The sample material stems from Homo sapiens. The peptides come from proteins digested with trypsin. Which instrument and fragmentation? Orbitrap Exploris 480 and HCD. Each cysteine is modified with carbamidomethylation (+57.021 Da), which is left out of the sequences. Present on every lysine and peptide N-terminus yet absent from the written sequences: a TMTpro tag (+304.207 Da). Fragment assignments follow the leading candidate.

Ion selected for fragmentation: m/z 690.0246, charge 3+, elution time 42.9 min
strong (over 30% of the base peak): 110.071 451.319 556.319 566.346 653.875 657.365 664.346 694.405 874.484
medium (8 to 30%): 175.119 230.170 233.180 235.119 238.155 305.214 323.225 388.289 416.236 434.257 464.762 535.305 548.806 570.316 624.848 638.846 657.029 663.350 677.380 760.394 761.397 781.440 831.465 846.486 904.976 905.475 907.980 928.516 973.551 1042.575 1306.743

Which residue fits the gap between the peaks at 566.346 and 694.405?
The gap comes to 128.059. The residue that fits is glutamine (Q), residue mass 128.059.

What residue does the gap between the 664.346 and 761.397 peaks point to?
The residue mass of proline (P) is 97.053, which matches the gap of 97.051.

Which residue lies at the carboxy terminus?
Residue: lysine (K).

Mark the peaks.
{"y1": 451.319, "y2": 566.346, "y3": 694.405, "y4": 831.465, "y4 2+": 416.236, "y5": 928.516, "y5 2+": 464.762, "b1": 434.257, "b2": 535.305, "b3": 664.346, "b4": 761.397, "b5": 874.484, "b6": 973.551, "y3-NH3": 677.380, "y7-H3PO4 2+": 548.806, "y9-H3PO4": 1306.743, "y9-H3PO4 2+": 653.875, "b7-H3PO4": 1042.575, "b9-H3PO4 2+": 638.846, "b11-H3PO4 2+": 760.394, "a5": 846.486, "prec-H3PO4 3+": 657.365, "int. PH": 235.119, "imm(H)": 110.071, "whole tag": 305.214}

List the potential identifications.
ETEPLVS(+79.97)PHQDK - 0.99

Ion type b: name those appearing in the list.
b1, b2, b3, b4, b5 and b6.

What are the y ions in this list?
y1, y2, y3, y4 and y5.